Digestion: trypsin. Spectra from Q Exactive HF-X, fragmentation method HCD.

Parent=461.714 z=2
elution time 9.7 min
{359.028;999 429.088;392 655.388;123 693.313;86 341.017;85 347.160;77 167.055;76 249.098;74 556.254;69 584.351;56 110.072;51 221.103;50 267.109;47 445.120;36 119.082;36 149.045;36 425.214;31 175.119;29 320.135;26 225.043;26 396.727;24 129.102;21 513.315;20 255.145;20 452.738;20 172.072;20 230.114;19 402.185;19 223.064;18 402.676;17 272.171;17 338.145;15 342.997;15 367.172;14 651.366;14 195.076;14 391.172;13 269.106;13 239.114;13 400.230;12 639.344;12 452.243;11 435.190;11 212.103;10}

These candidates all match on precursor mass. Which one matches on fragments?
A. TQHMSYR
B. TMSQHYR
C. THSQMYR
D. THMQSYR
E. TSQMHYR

A; TQHMSYR.

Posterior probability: 0.95
Fragment ions: y5+ at 693.313; y5++ at 347.160; y4+ at 556.254; immonium H at 110.072; y3+ at 425.214; y1+ at 175.119; b2+ at 230.114; y6-H2O++ at 402.185; y6-NH3++ at 402.676; b3+ at 367.172; b2-H2O+ at 212.103
Probable co-eluting peptide: EHAALQPR [z=2] - b2+ at 267.109; y2+ at 272.171; b3+ at 338.145; y3+ at 400.230; y4+ at 513.315; y5+ at 584.351; y6+ at 655.388